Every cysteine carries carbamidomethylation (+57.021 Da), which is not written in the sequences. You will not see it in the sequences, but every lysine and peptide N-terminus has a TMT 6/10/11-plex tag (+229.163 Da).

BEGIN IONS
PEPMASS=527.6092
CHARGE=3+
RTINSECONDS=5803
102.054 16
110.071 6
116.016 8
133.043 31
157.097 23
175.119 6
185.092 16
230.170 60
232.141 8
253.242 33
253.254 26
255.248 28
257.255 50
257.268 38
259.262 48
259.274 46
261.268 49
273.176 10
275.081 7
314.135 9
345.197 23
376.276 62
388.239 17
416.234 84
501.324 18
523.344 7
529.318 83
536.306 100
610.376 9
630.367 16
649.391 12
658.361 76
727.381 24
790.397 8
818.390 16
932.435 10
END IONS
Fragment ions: 376.276 -> y1, 536.306 -> y2, 649.391 -> y3, 345.197 -> b1, 416.234 -> b2, 529.318 -> b3, 658.361 -> b4, 818.390 -> b5, 932.435 -> b6, 388.239 -> a2, 501.324 -> a3, 630.367 -> a4, 790.397 -> a5, 275.081 -> internal CN, 102.054 -> imm E, 133.043 -> imm C(cam), 230.170 -> intact tag
Peptide call: DALECNICK (99%)
Calculated mass: 1579.8104 Da
Intensity explained: 59%
Cleavages seen: 8 of 8
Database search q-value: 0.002
Source protein: Saposin (MGAL_10B011361, A0A8B6D0W8)
Residues: 62-70
Taxon: Mytilus galloprovincialis
Neutral mass: 1579.806 Da
Order not shown by the fragments: none

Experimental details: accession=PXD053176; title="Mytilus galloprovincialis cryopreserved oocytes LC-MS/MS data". Organism: Mytilus galloprovincialis. Conditions of this sample: material: oocytes; multiplexed conditions: seawater control, DMSO 1.5 M, ethylene glycol 1.5 M, each cryoprotectant with flash freezing or monitored slow freezing; fraction: 3. Digestion of the proteins employed trypsin. Acquisition instrument: LTQ Orbitrap Elite.